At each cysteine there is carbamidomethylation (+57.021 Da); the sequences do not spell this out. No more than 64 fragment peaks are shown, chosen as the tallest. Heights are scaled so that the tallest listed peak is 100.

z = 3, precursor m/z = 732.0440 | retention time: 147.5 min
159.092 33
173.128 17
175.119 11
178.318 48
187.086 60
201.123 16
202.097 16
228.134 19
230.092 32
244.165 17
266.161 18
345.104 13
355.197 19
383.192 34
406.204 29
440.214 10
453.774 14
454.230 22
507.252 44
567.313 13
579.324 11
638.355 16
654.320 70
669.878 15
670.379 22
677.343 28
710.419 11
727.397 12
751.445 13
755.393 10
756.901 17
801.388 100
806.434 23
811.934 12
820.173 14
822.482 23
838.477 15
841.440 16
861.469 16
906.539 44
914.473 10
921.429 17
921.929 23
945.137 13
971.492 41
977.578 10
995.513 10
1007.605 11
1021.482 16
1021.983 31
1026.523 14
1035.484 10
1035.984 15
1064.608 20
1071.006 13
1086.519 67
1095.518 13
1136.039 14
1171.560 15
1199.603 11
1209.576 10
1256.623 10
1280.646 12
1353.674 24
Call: ETGIALAANPGIDGLFFTGSSR
Chance of being right: 0.99
Explained intensity: 42%; Bonds covered: 12 of 21; Measured neutral mass: 2193.110 Da; Order not fixed by the main ion series: E1-A8, G19-S21
Labelled peaks:
y7	801.388
y6	654.320
y10	1086.519
y5	507.252
y9	971.492
b4-H2O	383.192
y4	406.204
y13++	677.343
y13	1353.674
b5-H2O	454.230
b7-H2O	638.355
b9	841.440
b6-H2O	567.313
b14	1280.646
b8	727.397
y1	175.119
y11	1199.603
int(PGIDG)	440.214
y8	914.473
y12	1256.623
b11	995.513

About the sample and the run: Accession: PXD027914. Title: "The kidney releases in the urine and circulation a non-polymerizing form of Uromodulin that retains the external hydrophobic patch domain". Experimental condition: organism: Homo sapiens; method: Orbitrap Fusion Lumos, trypsin digest, EThcD. The proteins underwent trypsin digestion. Fragmented using HCD.